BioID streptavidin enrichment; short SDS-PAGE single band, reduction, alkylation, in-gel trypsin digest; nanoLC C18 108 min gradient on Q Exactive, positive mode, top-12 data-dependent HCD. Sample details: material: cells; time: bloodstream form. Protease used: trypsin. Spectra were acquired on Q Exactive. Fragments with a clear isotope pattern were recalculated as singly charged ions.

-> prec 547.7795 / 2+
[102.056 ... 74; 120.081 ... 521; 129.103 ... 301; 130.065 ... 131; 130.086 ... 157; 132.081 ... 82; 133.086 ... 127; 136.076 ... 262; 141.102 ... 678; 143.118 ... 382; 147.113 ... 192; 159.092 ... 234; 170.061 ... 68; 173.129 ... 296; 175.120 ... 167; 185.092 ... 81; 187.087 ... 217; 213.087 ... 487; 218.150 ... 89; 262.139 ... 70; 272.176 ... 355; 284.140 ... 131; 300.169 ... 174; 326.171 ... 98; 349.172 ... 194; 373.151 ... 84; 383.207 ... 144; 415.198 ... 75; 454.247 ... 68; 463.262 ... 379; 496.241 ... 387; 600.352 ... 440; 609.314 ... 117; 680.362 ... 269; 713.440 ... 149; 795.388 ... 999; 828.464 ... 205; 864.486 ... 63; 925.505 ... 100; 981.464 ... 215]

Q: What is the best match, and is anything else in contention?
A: LWDAIFSDK, 99%

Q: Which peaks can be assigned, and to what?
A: 147.113 (y(1)), 262.139 (y(2)), 349.172 (y(3)), 496.241 (y(4)), 680.362 (y(6)), 795.388 (y(7)), 981.464 (y(8)), 300.169 (b(2)), 415.198 (b(3)), 129.103 (y(1)-H2O), 130.086 (y(1)-NH3), 272.176 (a(2)), 373.151 (internal-WDA), 120.081 (imm. F), 159.092 (imm. W)

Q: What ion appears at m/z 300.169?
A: That's b(2) at m/z 300.169, in other words the first 2 residues (LW), charge 1+.

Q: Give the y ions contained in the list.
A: y1, y2, y3, y4, y6, y7 and y8.